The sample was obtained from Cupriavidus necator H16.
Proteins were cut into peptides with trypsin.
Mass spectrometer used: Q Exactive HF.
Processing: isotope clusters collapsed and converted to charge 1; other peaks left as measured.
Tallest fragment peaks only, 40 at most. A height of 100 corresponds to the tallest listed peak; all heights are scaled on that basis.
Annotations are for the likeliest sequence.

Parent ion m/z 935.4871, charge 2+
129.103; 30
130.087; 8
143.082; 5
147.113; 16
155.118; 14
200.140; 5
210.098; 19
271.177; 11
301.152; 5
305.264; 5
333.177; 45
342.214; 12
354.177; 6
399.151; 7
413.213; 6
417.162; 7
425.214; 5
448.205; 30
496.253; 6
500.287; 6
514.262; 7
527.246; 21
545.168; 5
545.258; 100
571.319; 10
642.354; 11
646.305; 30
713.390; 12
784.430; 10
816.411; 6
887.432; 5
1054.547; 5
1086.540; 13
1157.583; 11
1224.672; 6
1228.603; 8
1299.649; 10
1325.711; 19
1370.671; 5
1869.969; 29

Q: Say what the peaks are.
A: 147.113 is y1 | 333.177 is y3 | 448.205 is y4 | 545.258 is y5 | 646.305 is y6 | 816.411 is y8 | 1086.540 is y12 | 1157.583 is y13 | 1228.603 is y14 | 1299.649 is y15 | 1370.671 is y16 | 200.140 is b2 | 271.177 is b3 | 342.214 is b4 | 500.287 is b6 | 571.319 is b7 | 642.354 is b8 | 713.390 is b9 | 784.430 is b10 | 1054.547 is b14 | 1224.672 is b16 | 1325.711 is b17 | 129.103 is y1-H2O | 130.087 is y1-NH3 | 527.246 is y5-H2O | 1869.969 is precursor | 143.082 is int(AA) | 301.152 is int(AAGT) | 399.151 is int(PN[Deamidated]GE)

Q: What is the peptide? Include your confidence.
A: KAAAGTAAAAGAAAAVTPN[Deamidated]GEK (confident)

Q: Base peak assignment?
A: At m/z 545.258: y5, corresponding to the last 5 residues (PNGEK), charge 1+.